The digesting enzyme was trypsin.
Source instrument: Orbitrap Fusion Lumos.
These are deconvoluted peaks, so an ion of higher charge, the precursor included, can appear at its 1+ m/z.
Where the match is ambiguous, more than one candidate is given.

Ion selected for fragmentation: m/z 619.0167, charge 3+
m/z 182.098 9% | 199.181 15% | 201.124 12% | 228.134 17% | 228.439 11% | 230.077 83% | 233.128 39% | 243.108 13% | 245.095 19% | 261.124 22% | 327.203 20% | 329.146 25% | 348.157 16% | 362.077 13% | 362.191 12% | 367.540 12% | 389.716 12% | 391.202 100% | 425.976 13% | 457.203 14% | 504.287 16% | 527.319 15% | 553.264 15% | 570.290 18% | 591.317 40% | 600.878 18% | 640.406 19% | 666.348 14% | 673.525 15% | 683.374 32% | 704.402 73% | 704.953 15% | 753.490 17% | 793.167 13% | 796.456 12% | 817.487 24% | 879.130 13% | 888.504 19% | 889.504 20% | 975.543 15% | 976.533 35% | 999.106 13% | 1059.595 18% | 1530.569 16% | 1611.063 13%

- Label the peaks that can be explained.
  391.202 is y3, 230.077 is b2, 704.402 is y6, 591.317 is y5, 683.374 is b6, 329.146 is b3, 817.487 is y7, 327.203 is y3-CH4SO, 245.095 is PM(ox) internal, 640.406 is y6-CH4SO, 1059.595 is y9, 570.290 is b5, 753.490 is y7-CH4SO, 228.134 is VQ internal, 504.287 is y4, 527.319 is y5-CH4SO, 553.264 is b5-NH3, 457.203 is b4, 666.348 is b6-NH3, 243.108 is NQ internal, 201.124 is LS internal, 796.456 is b7

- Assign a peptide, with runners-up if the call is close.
  DNVQLLINQLLSLPM(ox)K - 99%

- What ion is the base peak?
  The peak at m/z 391.202 is y3: the last 3 residues (PMK), charge 1+.